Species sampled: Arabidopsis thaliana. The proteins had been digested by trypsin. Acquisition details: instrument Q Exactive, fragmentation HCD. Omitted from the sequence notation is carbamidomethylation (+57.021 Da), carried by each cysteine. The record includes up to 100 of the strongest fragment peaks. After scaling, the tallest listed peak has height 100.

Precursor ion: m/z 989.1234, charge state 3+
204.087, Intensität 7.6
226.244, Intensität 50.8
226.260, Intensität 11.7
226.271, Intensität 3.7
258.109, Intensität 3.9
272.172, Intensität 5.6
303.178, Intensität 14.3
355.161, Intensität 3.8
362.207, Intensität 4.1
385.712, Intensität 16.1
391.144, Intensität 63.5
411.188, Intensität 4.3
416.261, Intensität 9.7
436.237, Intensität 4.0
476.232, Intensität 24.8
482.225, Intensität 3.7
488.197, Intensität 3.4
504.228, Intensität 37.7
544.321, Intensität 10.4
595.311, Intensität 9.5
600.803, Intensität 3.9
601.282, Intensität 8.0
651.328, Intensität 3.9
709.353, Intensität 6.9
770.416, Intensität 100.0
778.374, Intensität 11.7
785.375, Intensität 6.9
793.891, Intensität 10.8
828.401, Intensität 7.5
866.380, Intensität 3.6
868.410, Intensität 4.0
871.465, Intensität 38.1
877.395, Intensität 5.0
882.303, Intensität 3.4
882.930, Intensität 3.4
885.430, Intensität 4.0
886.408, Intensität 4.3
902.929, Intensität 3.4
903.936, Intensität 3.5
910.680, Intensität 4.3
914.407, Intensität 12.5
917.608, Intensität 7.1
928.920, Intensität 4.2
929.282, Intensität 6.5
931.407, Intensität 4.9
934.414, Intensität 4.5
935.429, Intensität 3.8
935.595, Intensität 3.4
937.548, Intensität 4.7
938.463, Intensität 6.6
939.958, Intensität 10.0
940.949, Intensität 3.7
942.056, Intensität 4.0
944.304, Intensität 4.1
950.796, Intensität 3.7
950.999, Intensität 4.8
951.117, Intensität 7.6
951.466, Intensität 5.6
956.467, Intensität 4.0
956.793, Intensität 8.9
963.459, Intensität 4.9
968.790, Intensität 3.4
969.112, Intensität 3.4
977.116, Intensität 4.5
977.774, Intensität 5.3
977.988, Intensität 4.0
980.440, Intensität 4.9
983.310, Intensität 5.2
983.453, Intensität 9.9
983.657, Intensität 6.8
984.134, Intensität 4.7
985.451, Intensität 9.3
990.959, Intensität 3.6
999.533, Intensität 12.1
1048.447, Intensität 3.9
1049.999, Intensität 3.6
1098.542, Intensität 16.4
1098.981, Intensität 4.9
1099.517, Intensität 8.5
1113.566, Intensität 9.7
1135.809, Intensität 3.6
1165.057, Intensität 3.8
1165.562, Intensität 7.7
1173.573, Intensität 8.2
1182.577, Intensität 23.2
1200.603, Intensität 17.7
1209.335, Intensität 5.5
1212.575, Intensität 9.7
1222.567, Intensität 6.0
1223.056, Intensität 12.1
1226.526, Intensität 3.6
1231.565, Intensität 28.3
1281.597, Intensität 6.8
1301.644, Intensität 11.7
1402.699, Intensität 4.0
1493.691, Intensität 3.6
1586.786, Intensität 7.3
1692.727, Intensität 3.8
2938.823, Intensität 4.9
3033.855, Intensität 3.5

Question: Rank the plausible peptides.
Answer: {"WGM[Oxidation]IPPSEAINS[Phospho]PSTTSNQTPEQLQR": 0.99}

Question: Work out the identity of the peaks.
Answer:
y2 303.178
y3 416.261
y4 544.321
y6 770.416
y6^2 385.712
y7 871.465
y7^2 436.237
y8 999.533
y9 1113.566
y10 1200.603
y10^2 600.803
y11 1301.644
y11^2 651.328
y12 1402.699
y14 1586.786
y14^2 793.891
y15^2 877.395
y16^2 934.414
y17^2 990.959
y22^2 1231.565
b3 391.144
b4 504.228
b5 601.282
b7 785.375
b8 914.407
b9 985.451
b10 1098.542
b11 1212.575
y10-H2O 1182.577
y15-H3PO4^2 828.401
y16-H3PO4^2 885.430
y22-H2O^2 1222.567
y22-NH3^2 1223.056
b12-H3PO4 1281.597
a4 476.232
parent-H3PO4^3 956.467
parent-NH3^3 983.453
internal-EQ 258.109
internal-PEQ 355.161
internal-PPSE 411.188
internal-PPSEA 482.225
internal-PPSEAI 595.311
parent-H3PO4^3+i 956.793

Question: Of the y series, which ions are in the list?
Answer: y2, y3, y4, y6, y7, y8, y9, y10, y11, y12, y14, y15, y16, y17 and y22.

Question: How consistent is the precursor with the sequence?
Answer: +5.4 ppm, based on a calculated m/z of 989.1181.

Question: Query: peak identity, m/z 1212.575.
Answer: m/z 1212.575 is identified as b11, representing the first 11 residues (WGMIPPSEAIN), charge 1+.

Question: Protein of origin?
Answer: Topless-related protein 3 (TPR3, Q84JM4), residues 1083 to 1108; the same sequence is also encoded elsewhere (other genes: 3).